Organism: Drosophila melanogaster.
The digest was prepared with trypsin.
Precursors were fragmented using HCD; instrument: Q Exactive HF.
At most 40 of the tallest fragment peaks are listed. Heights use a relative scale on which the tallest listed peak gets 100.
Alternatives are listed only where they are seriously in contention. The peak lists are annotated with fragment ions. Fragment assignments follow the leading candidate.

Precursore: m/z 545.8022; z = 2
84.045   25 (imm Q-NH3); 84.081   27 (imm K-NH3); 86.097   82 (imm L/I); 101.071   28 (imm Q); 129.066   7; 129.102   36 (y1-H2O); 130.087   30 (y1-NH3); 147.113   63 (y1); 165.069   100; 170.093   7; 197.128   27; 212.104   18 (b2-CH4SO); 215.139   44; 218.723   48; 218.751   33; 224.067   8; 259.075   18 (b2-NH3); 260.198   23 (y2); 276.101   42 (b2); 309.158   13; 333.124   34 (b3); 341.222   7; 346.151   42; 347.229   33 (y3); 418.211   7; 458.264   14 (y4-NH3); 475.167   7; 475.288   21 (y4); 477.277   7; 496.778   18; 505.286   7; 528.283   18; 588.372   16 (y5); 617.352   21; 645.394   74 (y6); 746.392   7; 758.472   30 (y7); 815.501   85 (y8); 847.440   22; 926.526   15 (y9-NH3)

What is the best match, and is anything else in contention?
1) M(+15.99)QGLGLQSLK (prob. 99%)